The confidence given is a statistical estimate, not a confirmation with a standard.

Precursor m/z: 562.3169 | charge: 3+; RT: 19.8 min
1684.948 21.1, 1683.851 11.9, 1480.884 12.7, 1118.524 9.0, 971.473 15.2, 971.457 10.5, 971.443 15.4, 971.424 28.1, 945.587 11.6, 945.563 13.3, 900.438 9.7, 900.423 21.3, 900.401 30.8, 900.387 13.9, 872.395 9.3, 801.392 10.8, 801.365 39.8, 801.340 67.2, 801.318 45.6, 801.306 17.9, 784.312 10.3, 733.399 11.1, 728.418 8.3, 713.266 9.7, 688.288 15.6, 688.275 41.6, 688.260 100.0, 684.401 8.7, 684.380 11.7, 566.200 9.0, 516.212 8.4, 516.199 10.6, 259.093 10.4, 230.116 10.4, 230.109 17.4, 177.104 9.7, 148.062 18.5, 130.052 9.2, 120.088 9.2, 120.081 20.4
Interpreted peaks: {"230.12": "y2 +PN", "733.40": "y6", "945.56": "y8 +VI", "684.38": "y12++", "1480.88": "y13 +I", "728.42": "b13++", "177.10": "a2", "1684.95": "parent", "120.08": "immonium F"}
Top candidate: GFIEGHVVIPRIHPN (confidence 90%)
Modified residues: none
Chemical formula: C78H121N23O19
Error: +4.7 ppm
Cleavages seen: 5 of 14
Protein's organism: Homo sapiens
Observed mass: 1683.929 Da
Probable co-eluting peptide: RDEDGDLVAFSSDEE, charge 3, m/z 561.91; its peaks: y1 148.06, b4 516.21, y5 566.20, b6 688.26, y6 713.27, y7 784.31, b7 801.34, b8 900.40, b9 971.44, b10 1118.52

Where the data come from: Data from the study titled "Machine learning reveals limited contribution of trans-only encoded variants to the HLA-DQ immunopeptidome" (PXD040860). Species of origin: Homo sapiens. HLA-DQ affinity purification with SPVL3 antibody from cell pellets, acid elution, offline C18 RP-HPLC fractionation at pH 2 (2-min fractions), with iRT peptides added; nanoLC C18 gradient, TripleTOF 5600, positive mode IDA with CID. Conditions of this sample: run type: fraction series; strain: IHW09075; material: HLA-homozygous B lymphoblastoid cells; medium: RPMI with 15% fetal bovine serum and sodium pyruvate; extract: HLA-DQ-bound peptides (SPVL3 antibody affinity eluate); fraction: RP-HPLC fraction 21. No protease step here; the peptides were measured undigested. Acquired on TripleTOF 5600.